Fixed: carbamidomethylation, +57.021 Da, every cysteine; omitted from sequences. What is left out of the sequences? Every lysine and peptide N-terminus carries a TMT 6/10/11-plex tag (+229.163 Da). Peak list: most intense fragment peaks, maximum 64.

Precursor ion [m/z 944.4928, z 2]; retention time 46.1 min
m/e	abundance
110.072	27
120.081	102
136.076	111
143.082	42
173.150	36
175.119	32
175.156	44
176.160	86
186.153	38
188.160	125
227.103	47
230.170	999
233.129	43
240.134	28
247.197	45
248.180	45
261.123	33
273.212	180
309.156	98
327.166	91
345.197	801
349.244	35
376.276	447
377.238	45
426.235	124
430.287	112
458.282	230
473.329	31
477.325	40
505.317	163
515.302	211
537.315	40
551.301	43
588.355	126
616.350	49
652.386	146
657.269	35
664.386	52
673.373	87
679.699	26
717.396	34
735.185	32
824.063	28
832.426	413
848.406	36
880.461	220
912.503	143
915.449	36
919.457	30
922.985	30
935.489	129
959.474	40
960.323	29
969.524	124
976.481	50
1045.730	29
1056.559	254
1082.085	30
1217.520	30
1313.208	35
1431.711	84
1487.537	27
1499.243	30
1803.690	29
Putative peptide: DLGTTDSGPYFEK - almost certain
Modified residues: only the fixed ones
Calculated mass: 1886.9668 Da
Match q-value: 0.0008
Protein match: Trinucleotide repeat-containing gene 6B protein (Tnrc6b, Q8BKI2)
Location: 1155-1167
Measured neutral mass: 1886.971 Da
Peak labels: [(230.170, "whole tag"), (345.197, "b1"), (376.276, "y1"), (832.426, "b6"), (1056.559, "y7"), (458.282, "b2"), (515.302, "b3"), (505.317, "y2"), (652.386, "y3"), (912.503, "y5"), (935.489, "prec-H2O 2+"), (588.355, "a4"), (969.524, "y6"), (430.287, "a2"), (136.076, "immonium Y"), (120.081, "immonium F"), (976.481, "b8"), (616.350, "b4"), (233.129, "int(PY-CO)"), (717.396, "b5"), (261.123, "int(PY)"), (919.457, "b7")]

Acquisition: The sample analysed here came from Mus musculus. Recorded for this sample: strain: C57BL/6 background; material: tibialis anterior muscle; health: mixed: healthy and Duchenne muscular dystrophy models; multiplexed genotypes: wild type, mdx, mdx52 (3 mice each); fraction: IEF fraction 13. The sample was digested using trypsin. Fragmentation was carried out by HCD, with Q Exactive as the instrument.